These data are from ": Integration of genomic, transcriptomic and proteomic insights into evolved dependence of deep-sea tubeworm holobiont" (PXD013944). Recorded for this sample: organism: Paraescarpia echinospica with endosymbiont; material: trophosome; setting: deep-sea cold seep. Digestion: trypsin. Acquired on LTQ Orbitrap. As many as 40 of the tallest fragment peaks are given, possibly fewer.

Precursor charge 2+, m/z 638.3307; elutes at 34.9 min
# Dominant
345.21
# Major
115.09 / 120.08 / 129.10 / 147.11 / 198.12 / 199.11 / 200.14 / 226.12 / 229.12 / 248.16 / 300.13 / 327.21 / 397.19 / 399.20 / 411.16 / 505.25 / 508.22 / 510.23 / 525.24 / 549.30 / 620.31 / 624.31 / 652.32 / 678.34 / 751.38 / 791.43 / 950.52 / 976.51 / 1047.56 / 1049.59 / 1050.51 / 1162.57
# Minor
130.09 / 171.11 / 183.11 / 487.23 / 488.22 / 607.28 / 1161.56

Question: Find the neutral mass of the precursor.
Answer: M = (m/z − 1.00728) × 2 = 1274.647 Da.

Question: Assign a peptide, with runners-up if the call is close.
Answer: LDAGQLETTATR
Confidence: 99%

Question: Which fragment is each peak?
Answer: 229.12 = b2, 549.30 = y5, 678.34 = y6, 791.43 = y7, 976.51 = y9, 1162.57 = y11

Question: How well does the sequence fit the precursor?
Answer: Theoretical m/z 638.3306; mass error +0.2 ppm.

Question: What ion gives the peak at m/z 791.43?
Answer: The signal at m/z 791.43 corresponds to y7, namely the last 7 residues (LETTATR), charge 1+.